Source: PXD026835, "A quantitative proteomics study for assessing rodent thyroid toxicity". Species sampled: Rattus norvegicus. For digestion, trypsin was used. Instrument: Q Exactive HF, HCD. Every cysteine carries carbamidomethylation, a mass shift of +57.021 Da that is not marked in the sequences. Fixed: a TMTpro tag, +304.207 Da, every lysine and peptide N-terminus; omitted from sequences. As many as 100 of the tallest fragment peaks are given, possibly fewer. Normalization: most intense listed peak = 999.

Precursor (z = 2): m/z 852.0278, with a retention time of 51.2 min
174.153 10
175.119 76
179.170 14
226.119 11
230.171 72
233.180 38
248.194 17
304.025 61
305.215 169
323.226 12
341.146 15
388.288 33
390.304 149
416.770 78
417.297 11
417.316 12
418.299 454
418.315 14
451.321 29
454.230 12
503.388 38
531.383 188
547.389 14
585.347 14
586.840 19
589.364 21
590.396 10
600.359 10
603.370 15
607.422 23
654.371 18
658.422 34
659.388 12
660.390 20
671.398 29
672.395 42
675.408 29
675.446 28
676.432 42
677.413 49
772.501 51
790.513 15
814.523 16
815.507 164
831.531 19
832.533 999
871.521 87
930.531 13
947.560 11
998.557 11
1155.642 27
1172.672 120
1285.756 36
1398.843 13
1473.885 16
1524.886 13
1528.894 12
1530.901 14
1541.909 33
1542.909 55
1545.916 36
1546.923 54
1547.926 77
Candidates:
- LLPQDPQKR, near certain, 99%
Formula: C64[13C]14H133N17[15N]4O20; Bond coverage: 6 of 8; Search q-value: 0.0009; Source protein: Maleylacetoacetate isomerase (Gstz1, P57113); Position in protein: 88-96; Protein's organism: Rattus norvegicus; Residues the ladder does not order: P3-Q4, P6-Q7
Fragment ions: 175.119: y1; 226.119: internal-PQ; 305.215: cleaved tag; 341.146: internal-PQD; 390.304: a1; 416.770: y4 2+; 418.299: b1; 454.230: internal-LPQD; 503.388: a2; 531.383: b2; 586.840: y7 2+; 590.396: y2-NH3; 607.422: y2; 658.422: internal-PQK; 814.523: y4-H2O; 815.507: y4-NH3; 832.533: y4; 871.521: b5; 930.531: y5-NH3; 947.560: y5; 998.557: internal-PQDPQK; 1155.642: y7-NH3; 1172.672: y7; 1285.756: y8